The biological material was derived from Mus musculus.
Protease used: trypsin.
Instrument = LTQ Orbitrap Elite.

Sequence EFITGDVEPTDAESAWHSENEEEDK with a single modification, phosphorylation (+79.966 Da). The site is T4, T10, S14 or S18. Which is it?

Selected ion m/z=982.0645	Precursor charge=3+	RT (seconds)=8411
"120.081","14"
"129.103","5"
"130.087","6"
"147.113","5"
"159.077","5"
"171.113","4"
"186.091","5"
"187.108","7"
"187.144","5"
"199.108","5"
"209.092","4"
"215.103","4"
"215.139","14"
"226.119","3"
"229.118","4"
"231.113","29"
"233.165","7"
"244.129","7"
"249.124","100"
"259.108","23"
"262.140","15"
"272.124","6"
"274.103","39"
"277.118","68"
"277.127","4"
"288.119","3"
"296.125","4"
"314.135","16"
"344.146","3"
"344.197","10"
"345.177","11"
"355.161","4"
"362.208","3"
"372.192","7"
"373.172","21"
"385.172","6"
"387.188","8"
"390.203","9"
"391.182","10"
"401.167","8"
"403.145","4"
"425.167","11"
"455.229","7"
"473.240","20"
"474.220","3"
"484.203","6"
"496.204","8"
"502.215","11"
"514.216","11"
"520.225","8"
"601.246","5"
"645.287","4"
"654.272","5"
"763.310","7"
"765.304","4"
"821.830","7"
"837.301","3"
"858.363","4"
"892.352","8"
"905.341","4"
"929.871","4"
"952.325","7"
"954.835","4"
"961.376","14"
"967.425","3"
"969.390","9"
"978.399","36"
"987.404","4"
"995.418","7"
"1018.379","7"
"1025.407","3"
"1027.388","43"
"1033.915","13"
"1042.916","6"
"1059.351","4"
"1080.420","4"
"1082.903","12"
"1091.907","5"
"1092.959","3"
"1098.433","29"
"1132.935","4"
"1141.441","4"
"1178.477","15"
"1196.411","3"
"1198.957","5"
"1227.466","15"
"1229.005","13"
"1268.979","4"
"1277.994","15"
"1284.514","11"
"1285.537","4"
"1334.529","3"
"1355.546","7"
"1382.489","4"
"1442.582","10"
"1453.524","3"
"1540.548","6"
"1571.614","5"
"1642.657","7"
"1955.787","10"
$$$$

S18 accounts for y8 at 1059.351, y10 at 1382.489 and y11 at 1453.524, which S14 cannot do. Agreement with y8 at 1059.351, y10 at 1382.489 and y12 at 1540.548 is found for S18 but not for T10. y17²⁺ at 1027.388, y21²⁺ at 1227.466 and y12 at 1540.548 can be explained by S18 but not by T4. The modification is placed on S18, which gives EFITGDVEPTDAESAWHS[+79.9663]ENEEEDK.

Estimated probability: 99%
Identified fragments:
147.113 y1
262.140 y2
391.182 y3
520.225 y4
763.310 y6
892.352 y7
1059.351 y8
1196.411 y9
1382.489 y10
1453.524 y11
1540.548 y12
1027.388 y17²⁺
1091.907 y18²⁺
1141.441 y19²⁺
1198.957 y20²⁺
1227.466 y21²⁺
1277.994 y22²⁺
1334.529 y23²⁺
277.118 b2
390.203 b3
129.103 y1-H2O
130.087 y1-NH3
244.129 y2-H2O
373.172 y3-H2O
502.215 y4-H2O
961.376 y8-H3PO4
1098.433 y9-H3PO4
1284.514 y10-H3PO4
1355.546 y11-H3PO4
1442.582 y12-H3PO4
1571.614 y13-H3PO4
1642.657 y14-H3PO4
821.830 y14-H3PO4²⁺
929.871 y16-H3PO4²⁺
1955.787 y17-H3PO4
978.399 y17-H3PO4²⁺
1018.379 y17-H2O²⁺
1042.916 y18-H3PO4²⁺
1082.903 y18-H2O²⁺
1132.935 y19-NH3²⁺
1178.477 y21-H3PO4²⁺
1229.005 y22-H3PO4²⁺
1285.537 y23-H3PO4²⁺
259.108 b2-H2O
372.192 b3-H2O
473.240 b4-H2O
645.287 b6-H2O
1268.979 b22-NH3²⁺
249.124 a2
362.208 a3
159.077 TG internal
171.113 PT-CO internal
187.108 DV-CO internal
187.144 IT-CO internal
199.108 PT internal
215.103 DV internal
215.139 IT internal
229.118 VE internal
272.124 GDV internal
274.103 TGD internal
288.119 TDA internal
296.125 PTD-H2O internal
314.135 PTD internal
344.146 DVE internal
385.172 PTDA internal
387.188 ITGD internal
401.167 GDVE internal
403.145 DAES internal
514.216 PTDAE internal
601.246 PTDAES internal
120.081 imm F